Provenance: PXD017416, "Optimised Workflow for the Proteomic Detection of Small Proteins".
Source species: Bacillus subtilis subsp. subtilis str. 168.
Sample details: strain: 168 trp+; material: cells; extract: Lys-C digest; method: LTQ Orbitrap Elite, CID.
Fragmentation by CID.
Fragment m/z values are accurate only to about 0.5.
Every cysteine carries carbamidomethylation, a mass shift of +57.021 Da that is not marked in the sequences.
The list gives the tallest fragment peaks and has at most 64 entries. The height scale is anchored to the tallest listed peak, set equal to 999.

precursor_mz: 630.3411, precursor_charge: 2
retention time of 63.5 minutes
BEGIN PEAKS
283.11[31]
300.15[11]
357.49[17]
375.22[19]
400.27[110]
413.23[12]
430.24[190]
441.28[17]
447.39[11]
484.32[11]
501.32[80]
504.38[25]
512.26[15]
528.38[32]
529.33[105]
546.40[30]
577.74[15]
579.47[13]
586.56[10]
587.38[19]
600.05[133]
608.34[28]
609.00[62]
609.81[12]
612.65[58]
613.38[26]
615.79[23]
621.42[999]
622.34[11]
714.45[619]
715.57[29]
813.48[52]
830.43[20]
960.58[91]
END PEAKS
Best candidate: QK(+43.01)FVPIEERA, low, 50%; alternatively (+43.01)-QKFVPIEERA, very low, 35%
Protein: Citrate synthase 2 (citZ, P39120); Protein positions: 363-372; Species: Bacillus subtilis
Labelled peaks, assuming the first:
| m/z | ion |
|---|---|
| 283.11 | b2-NH3 |
| 375.22 | y3 |
| 430.24 | b3-NH3 |
| 504.38 | y4 |
| 528.38 | b4-H2O |
| 529.33 | b4-NH3 |
| 546.40 | b4 |
| 621.42 | precursor-H2O²⁺ |
| 714.45 | y6 |
| 715.57 | y6 M+1 |
| 813.48 | y7 |
| 960.58 | y8 |